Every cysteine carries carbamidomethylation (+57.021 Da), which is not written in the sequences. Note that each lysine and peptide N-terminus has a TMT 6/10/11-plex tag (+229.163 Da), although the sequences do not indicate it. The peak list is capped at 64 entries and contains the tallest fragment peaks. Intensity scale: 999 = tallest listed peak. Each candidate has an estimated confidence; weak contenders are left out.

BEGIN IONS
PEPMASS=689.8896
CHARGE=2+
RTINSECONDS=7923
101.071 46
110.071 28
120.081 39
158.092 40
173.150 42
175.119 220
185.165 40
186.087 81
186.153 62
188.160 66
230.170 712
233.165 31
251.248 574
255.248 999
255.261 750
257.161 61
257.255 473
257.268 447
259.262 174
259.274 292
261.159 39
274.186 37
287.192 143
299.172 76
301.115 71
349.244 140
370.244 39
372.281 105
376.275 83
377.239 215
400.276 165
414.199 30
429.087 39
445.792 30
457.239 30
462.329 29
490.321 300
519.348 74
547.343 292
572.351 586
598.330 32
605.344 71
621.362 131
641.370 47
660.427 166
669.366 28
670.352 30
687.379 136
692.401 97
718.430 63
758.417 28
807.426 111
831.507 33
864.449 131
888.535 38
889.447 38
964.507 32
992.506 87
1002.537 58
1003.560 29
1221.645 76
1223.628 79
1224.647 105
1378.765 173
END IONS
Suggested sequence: FLMAN[+0.9840]GQLVR
How sure: high
Not ruled out: -
PTMs: deamidation on N5; Chemical formula: C59[13C]4H104N15[15N]O16S; Monoisotopic mass: 1377.7641 Da; Error: +0.4 ppm; Intensity explained: 39%; Protein's organism: Cyprinodon variegatus; Neutral mass: 1377.765 Da; Order not shown by the fragments: none
Marked peaks:
- Q immonium, 101.071
- F immonium, 120.081
- y1-NH3, 158.092
- y1, 175.119
- tag ion, 230.170
- y2-NH3, 257.161
- y2, 274.186
- internal GQL, 299.172
- internal N[+0.9840]GQ, 301.115
- a1, 349.244
- y3-NH3, 370.244
- b1, 377.239
- internal N[+0.9840]GQL, 414.199
- a2, 462.329
- b2, 490.321
- y5, 572.351
- b3, 621.362
- y6-NH3, 670.352
- y6, 687.379
- b4, 692.401
- y7, 758.417
- b5, 807.426
- b6, 864.449
- y8, 889.447
- a7, 964.507
- b7, 992.506
- y9, 1002.537
- parent, 1378.765

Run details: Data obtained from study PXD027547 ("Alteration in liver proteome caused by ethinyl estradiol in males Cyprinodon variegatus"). Sample organism: Cyprinodon variegatus. Digested with trypsin. Instrument = LTQ Orbitrap Elite.